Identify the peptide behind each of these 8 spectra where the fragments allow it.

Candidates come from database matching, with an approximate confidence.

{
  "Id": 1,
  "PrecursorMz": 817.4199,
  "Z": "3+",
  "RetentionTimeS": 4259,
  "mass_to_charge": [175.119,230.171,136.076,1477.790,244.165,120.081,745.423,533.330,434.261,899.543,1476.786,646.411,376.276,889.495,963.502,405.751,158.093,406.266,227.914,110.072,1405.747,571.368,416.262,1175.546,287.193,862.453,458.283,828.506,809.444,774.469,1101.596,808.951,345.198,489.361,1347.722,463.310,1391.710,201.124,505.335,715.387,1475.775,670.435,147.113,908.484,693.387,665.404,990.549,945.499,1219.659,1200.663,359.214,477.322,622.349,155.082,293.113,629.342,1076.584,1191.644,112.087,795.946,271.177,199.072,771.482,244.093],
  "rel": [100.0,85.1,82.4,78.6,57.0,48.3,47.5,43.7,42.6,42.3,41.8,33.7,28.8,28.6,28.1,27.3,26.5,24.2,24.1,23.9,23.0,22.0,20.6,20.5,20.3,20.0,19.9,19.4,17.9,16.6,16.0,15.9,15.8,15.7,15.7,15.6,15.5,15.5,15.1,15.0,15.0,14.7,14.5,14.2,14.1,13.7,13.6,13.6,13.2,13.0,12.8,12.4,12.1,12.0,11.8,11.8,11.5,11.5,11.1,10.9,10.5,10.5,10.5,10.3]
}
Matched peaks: 175.12 [y1] | 287.19 [b1] | 434.26 [b2] | 533.33 [b3] | 646.41 [b4] | 774.47 [b5] | 889.50 [b6] | 990.55 [b7] | 158.09 [y1-NH3] | 406.27 [a2] | 505.34 [a3] | 110.07 [H immonium] | 112.09 [R-NH3 immonium] | 120.08 [F immonium] | 230.17 [whole tag]
Likeliest peptide: [TMT6plex]-GFVLQDTVEQLRC[Carbamidomethyl]EHC[Carbamidomethyl]AR via the M+3 peak (more likely than not, 70%) / other (less likely, 30%)

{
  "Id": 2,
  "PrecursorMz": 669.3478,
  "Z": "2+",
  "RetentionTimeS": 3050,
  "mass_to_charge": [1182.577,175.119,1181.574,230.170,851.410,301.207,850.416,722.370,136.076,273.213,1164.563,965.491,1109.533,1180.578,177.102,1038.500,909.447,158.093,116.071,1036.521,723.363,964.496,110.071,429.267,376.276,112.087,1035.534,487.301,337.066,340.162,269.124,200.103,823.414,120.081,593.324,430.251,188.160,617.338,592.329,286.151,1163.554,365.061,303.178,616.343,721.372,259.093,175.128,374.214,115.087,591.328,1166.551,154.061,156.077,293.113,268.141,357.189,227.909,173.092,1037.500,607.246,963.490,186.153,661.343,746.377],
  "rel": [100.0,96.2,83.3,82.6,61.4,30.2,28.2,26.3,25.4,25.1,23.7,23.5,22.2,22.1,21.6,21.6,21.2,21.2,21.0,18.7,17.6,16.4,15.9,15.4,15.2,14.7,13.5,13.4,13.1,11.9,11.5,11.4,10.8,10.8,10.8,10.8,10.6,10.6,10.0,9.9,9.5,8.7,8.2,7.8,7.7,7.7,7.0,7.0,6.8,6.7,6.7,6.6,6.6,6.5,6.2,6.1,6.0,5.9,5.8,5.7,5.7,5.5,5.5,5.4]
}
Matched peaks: -
Likeliest peptide: no confident match

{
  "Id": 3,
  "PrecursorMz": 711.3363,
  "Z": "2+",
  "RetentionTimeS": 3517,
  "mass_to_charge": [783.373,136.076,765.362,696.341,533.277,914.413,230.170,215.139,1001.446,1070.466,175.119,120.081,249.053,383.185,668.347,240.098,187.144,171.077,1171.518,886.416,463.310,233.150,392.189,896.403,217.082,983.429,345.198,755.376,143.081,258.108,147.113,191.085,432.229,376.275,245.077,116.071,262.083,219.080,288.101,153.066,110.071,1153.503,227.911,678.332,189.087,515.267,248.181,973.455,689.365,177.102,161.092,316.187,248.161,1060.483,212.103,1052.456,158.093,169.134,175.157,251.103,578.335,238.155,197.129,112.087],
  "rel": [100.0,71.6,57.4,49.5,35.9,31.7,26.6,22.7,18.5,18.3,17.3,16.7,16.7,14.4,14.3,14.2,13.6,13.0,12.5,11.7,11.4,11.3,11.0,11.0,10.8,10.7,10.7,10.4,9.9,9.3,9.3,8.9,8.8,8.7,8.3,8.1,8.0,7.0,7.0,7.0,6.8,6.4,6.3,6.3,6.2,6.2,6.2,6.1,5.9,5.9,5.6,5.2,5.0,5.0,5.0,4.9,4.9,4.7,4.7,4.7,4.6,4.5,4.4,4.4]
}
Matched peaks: 233.15 [y2] | 345.20 [b1] | 432.23 [b2] | 533.28 [b3] | 696.34 [b4] | 783.37 [b5] | 914.41 [b6] | 1001.45 [b7] | 215.14 [y2-H2O] | 316.19 [y3-H2O] | 515.27 [b3-H2O] | 678.33 [b4-H2O] | 765.36 [b5-H2O] | 896.40 [b6-H2O] | 983.43 [b7-H2O] | 1070.47 [b8-H2O] | 1171.52 [b9-H2O] | 668.35 [a4] | 755.38 [a5] | 886.42 [a6] | 973.46 [a7] | 161.09 [ST-CO internal] | 171.08 [ST-H2O internal] | 189.09 [ST internal] | 191.09 [SM-CO internal] | 219.08 [SM internal] | 251.10 [YS internal] | 136.08 [Y immonium] | 230.17 [whole tag]
Likeliest peptide: [TMT6plex]-DSTYSMSSTLT (almost certain, 99%)
Elemental formula: C56[13C]4H97N12[15N]O24S
Specificity: one end was not made by the enzyme

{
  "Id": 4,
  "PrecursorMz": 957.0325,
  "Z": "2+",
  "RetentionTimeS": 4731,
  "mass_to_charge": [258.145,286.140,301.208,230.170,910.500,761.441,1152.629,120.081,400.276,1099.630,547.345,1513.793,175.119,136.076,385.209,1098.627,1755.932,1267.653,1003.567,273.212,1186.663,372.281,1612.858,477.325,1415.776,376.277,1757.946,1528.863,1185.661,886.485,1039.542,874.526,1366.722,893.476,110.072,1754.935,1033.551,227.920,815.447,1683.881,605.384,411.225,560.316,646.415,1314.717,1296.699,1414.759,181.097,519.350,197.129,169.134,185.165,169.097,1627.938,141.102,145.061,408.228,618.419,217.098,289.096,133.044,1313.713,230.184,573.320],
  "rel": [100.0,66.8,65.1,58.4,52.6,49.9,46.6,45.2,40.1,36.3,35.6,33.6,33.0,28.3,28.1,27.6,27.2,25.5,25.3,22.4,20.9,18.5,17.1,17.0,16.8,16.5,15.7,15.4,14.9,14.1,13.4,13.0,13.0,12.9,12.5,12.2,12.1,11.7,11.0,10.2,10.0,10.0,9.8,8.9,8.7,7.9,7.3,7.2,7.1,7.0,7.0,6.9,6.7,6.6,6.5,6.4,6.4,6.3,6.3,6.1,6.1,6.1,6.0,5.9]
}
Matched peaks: 175.12 [y1] | 910.50 [y8] | 1039.54 [y9] | 1152.63 [y10] | 1267.65 [y11] | 1366.72 [y12] | 1513.79 [y13] | 1612.86 [y14] | 301.21 [b1] | 400.28 [b2] | 547.35 [b3] | 646.42 [b4] | 761.44 [b5] | 874.53 [b6] | 1003.57 [b7] | 893.48 [y8-NH3] | 273.21 [a1] | 372.28 [a2] | 519.35 [a3] | 618.42 [a4] | 120.08 [F immonium] | 230.17 [whole tag]
Likeliest peptide: [TMT6plex]-AVFVDLEPTVIDE[Dehydrated]VR (about even, 45%) / [TMT6plex]-AVFVDLEPT[Dehydrated]VIDEVR (less likely, 25%) / [TMT6plex]-AVFVDLEPTVID[Dehydrated]EVR (less likely, 15%)
The fragments leave the site open.

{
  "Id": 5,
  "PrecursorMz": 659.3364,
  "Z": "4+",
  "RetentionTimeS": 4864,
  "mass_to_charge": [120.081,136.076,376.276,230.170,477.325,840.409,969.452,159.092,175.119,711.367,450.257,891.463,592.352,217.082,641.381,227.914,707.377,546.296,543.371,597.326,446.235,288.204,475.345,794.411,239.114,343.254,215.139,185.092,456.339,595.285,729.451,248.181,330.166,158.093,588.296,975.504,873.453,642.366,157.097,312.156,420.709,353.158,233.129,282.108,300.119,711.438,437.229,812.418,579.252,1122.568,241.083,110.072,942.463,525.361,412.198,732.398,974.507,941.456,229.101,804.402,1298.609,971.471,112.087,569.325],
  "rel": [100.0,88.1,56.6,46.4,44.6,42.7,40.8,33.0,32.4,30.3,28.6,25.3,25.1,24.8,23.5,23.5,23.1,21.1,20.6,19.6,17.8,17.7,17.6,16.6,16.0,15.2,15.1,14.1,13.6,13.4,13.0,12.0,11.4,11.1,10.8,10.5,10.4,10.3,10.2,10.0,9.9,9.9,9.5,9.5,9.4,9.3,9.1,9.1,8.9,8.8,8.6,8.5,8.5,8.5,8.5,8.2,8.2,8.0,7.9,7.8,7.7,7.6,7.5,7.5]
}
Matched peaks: 376.28 [y1] | 477.33 [y2] | 592.35 [y3] | 707.38 [y4] | 794.41 [y5] | 891.46 [y6] | 446.24 [y6^2] | 450.26 [b2] | 597.33 [b3] | 873.45 [y6-H2O] | 437.23 [y6-H2O^2] | 569.33 [a3] | 282.11 [DPS-H2O internal] | 300.12 [DPS internal] | 112.09 [R-NH3 immonium] | 120.08 [F immonium] | 136.08 [Y immonium] | 230.17 [whole tag]
Likeliest peptide: [TMT6plex]-GYFSEEMNRVLADPSDDTK[TMT6plex] via the M+2 peak (highly likely, 85%) / other (less likely, 15%)
Elemental formula: C108[13C]8H180N26[15N]2O39S

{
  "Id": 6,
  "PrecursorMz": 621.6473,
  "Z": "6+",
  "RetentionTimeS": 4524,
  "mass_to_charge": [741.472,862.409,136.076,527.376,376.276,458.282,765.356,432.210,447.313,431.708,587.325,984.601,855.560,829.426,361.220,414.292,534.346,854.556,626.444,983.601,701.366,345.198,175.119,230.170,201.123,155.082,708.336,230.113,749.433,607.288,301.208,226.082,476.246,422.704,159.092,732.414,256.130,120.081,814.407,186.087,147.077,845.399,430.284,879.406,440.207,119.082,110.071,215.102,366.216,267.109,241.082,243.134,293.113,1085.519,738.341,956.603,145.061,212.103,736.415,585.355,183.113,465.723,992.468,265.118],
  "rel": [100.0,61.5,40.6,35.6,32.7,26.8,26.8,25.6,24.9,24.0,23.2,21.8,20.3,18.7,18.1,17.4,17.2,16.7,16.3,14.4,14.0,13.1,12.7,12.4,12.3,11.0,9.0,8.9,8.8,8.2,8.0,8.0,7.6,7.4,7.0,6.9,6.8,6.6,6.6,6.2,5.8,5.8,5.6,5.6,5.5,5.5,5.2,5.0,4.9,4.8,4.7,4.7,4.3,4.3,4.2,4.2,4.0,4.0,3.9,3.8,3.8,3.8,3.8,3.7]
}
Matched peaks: 376.28 [y1] | 447.31 [y2] | 534.35 [y3] | 749.43 [y5] | 345.20 [b1] | 458.28 [b2] | 587.33 [b3] | 701.37 [b4] | 829.43 [b5] | 732.41 [y5-NH3] | 366.22 [y5-H2O^2] | 430.28 [a2] | 110.07 [H immonium] | 136.08 [Y immonium] | 230.17 [whole tag]
Likeliest peptide: [TMT6plex]-DIENQYETQITQIEHEVSSSGQEVQSSAK[TMT6plex] via the M+2 peak (highly likely, 90%)
Elemental formula: C151[13C]8H254N40[15N]2O60

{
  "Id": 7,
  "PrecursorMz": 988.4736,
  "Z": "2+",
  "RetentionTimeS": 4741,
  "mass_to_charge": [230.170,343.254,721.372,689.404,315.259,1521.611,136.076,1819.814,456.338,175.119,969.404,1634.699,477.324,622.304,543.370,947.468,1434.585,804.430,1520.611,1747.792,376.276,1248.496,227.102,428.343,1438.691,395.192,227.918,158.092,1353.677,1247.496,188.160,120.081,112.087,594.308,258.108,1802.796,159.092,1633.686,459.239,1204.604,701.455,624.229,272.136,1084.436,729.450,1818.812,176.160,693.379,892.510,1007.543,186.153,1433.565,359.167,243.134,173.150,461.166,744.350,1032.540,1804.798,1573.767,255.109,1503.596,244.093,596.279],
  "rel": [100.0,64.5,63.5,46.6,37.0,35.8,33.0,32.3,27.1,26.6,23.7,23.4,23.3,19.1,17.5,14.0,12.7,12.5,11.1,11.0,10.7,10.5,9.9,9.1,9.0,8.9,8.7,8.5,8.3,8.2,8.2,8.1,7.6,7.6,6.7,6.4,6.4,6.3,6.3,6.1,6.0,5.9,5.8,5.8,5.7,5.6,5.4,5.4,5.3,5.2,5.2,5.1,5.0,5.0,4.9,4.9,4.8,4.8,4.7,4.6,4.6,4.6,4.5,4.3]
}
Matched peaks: 175.12 [y1] | 596.28 [y5] | 969.40 [y8] | 1084.44 [y9] | 1247.50 [y10] | 1433.57 [y11] | 1520.61 [y12] | 1633.69 [y13] | 343.25 [b1] | 456.34 [b2] | 543.37 [b3] | 729.45 [b4] | 892.51 [b5] | 1007.54 [b6] | 158.09 [y1-NH3] | 272.14 [y2-NH3] | 359.17 [y3-NH3] | 315.26 [a1] | 428.34 [a2] | 701.46 [a4] | 112.09 [R-NH3 immonium] | 120.08 [F immonium] | 136.08 [Y immonium] | 159.09 [W immonium] | 230.17 [whole tag] | 1248.50 [y10 M+1]
Likeliest peptide: [TMT6plex]-LISWYDN[Ammonia-loss]EFGYSNR (about even, 40%) / [TMT6plex]-LISWYDNEFGYSN[Ammonia-loss]R (less likely, 35%) / other (less likely, 25%)
The fragments leave the site open.

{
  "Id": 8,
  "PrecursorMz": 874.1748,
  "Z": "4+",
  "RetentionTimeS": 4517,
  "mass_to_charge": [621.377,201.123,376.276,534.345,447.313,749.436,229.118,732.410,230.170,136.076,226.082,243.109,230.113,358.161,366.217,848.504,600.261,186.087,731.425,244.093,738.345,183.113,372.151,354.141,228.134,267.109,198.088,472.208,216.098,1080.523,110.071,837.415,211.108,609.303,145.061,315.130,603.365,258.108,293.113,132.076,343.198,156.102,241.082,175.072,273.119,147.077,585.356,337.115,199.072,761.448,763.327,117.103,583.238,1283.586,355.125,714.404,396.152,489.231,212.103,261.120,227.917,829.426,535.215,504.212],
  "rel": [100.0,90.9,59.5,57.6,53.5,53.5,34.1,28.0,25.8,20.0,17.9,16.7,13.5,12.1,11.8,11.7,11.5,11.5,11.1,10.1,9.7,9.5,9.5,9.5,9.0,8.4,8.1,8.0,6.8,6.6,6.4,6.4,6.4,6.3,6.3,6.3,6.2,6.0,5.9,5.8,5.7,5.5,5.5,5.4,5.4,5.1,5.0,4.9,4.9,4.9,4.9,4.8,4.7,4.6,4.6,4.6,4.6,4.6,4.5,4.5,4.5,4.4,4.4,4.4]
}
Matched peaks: 376.28 [y1] | 447.31 [y2] | 534.35 [y3] | 621.38 [y4] | 749.44 [y5] | 848.50 [y6] | 229.12 [b2] | 358.16 [b3] | 472.21 [b4] | 600.26 [b5] | 763.33 [b6] | 603.37 [y4-H2O] | 731.43 [y5-H2O] | 732.41 [y5-NH3] | 366.22 [y5-H2O^2] | 211.11 [b2-H2O] | 583.24 [b5-NH3] | 201.12 [a2] | 145.06 [SG internal] | 147.08 [SS-CO internal] | 175.07 [SS internal] | 186.09 [GQ internal] | 198.09 [QS-H2O internal] | 212.10 [TQ-H2O internal] | 216.10 [QS internal] | 226.08 [EN-H2O internal] | 228.13 [VQ internal] | 230.11 [TQ internal] | 243.11 [NQ internal] | 244.09 [EN internal] | 258.11 [QE internal] | 267.11 [EH internal] | 273.12 [SGQ internal] | 293.11 [YE internal] | 315.13 [GQE internal] | 343.20 [TQI internal] | 354.14 [ENQ-H2O internal] | 372.15 [ENQ internal] | 396.15 [EHE internal] | 535.22 [ENQY internal] | 110.07 [H immonium] | 136.08 [Y immonium] | 230.17 [whole tag]
Likeliest peptide: DIENQYETQITQIEHEVSSSGQEVQSSAK[TMT6plex] (highly likely, 90%)
Elemental formula: C143[13C]4H234N39[15N]O58

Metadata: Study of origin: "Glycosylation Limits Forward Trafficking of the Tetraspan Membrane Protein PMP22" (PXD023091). Taxon: Homo sapiens. Experimental condition: strain: HEK293; material: cell lysate; treatment: anti-myc co-immunoprecipitation (PMP22 bait); extract: anti-myc immunoprecipitate; method: TMT 6-plex, MudPIT LC-MS/MS. Peptides were produced with trypsin as the protease. How were the ions fragmented? By HCD.